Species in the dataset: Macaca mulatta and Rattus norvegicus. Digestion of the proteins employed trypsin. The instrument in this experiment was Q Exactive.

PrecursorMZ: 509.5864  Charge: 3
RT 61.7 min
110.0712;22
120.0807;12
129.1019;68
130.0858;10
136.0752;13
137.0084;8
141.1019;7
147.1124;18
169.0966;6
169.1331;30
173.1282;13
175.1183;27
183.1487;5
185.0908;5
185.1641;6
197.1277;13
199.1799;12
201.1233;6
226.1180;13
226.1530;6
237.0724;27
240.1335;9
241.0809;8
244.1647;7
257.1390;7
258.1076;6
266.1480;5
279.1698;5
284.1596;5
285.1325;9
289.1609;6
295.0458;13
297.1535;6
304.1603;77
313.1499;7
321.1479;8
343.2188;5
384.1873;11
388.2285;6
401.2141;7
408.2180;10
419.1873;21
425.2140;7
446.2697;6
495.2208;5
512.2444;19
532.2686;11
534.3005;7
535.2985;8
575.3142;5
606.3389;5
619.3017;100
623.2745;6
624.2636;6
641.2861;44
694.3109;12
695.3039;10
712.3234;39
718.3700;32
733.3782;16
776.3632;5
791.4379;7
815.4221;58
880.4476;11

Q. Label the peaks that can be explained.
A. 141.1019: int(AP-CO) | 169.0966: int(AP) | 169.1331: int(PV-CO) | 173.1282: int(SI-CO) | 175.1183: y1+ | 185.0908: b2+ | 197.1277: int(PV) | 201.1233: int(SI) | 226.1180: int(PQ) | 258.1076: int(QE) | 266.1480: int(PVS-H2O) | 284.1596: int(PVS) | 297.1535: int(PQA) | 304.1603: y2+ | 313.1499: b3+ | 384.1873: b4+ | 408.2180: y7++ | 419.1873: y3+ | 425.2140: int(PQAQ) | 495.2208: b5-NH3+ | 512.2444: b5+ | 532.2686: y4+ | 619.3017: y5+ | 623.2745: b6-H2O+ | 624.2636: b6-NH3+ | 641.2861: b6+ | 694.3109: b7-H2O+ | 712.3234: b7+ | 718.3700: y6+ | 815.4221: y7+

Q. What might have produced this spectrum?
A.
  SPQAQEAPVSIDER (99%)